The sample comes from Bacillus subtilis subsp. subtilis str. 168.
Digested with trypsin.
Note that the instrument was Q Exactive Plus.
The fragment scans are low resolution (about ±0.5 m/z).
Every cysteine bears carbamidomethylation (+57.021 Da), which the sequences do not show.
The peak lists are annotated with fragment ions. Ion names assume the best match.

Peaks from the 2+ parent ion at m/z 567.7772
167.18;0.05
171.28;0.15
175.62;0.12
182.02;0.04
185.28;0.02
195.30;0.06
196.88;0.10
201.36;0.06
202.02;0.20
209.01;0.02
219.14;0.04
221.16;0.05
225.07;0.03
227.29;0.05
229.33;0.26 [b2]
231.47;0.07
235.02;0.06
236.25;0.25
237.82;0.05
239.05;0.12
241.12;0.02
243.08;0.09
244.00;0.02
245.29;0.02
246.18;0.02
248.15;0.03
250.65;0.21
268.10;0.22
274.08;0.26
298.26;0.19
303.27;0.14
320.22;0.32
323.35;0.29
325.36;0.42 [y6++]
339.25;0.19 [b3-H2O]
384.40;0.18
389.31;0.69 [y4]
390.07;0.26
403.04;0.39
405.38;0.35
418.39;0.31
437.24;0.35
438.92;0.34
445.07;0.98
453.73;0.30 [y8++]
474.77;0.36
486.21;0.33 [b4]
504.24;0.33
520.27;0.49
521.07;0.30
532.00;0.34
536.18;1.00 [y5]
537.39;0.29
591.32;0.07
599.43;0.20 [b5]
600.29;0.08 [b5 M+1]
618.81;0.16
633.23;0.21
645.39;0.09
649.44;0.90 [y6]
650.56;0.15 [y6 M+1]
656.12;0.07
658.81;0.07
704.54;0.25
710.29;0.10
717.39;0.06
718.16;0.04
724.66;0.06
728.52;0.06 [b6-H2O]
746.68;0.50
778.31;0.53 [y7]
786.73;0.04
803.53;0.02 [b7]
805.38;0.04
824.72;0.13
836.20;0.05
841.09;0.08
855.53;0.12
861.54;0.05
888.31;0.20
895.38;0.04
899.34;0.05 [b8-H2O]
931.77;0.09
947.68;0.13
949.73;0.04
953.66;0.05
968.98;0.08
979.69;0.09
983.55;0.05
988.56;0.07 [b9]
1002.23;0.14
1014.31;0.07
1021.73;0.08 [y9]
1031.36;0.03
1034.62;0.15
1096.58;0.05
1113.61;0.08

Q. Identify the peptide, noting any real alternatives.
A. {"LDQEIM[Oxidation]GNAK": 0.99}

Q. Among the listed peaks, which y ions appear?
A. y4, y5, y6, y7, y8 and y9.

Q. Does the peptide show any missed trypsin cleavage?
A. The peptide contains none.

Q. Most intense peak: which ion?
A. You are looking at y5 at m/z 536.18, which corresponds to the last 5 residues (MGNAK), charge 1+.